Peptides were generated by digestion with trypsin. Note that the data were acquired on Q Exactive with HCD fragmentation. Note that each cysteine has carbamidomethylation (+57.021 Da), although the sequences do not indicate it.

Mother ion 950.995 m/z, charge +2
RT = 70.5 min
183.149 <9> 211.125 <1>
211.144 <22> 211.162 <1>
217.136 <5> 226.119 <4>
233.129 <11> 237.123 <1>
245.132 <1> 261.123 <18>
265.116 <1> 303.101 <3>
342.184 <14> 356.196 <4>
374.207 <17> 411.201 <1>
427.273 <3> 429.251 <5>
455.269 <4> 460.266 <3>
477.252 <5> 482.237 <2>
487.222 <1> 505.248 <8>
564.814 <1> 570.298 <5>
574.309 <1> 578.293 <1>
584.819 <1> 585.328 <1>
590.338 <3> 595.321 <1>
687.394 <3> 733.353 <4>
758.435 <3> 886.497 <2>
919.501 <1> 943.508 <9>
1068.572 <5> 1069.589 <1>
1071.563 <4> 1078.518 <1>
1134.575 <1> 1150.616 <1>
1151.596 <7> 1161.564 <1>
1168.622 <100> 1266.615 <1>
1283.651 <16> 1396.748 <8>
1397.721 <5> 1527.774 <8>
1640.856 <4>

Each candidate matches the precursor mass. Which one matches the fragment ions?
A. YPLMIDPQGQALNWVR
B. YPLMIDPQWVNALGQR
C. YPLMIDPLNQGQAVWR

A, YPLMIDPQGQALNWVR. For the b and y ions, the match counts are 16 for A, 12 for B and 13 for C.

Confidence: 99%
Explained peaks: [(183.149, "int(PL-CO)"), (211.144, "int(PL)"), (217.136, "int(LM-CO)"), (226.119, "int(PQ)"), (233.129, "a2"), (245.132, "int(LM)"), (261.123, "b2"), (342.184, "int(PLM)"), (356.196, "b3-H2O"), (374.207, "b3"), (411.201, "int(PQGQ)"), (455.269, "int(PLMI)"), (460.266, "y3"), (477.252, "a4"), (482.237, "int(PQGQA)"), (505.248, "b4"), (570.298, "int(PLMID)"), (574.309, "y4"), (584.819, "y10^2+"), (595.321, "int(PQGQAL)"), (687.394, "y5"), (733.353, "b6"), (758.435, "y6"), (886.497, "y7"), (943.508, "y8"), (1071.563, "y9"), (1151.596, "y10-NH3"), (1168.622, "y10"), (1266.615, "y11-NH3"), (1283.651, "y11"), (1527.774, "y13"), (1640.856, "y14")]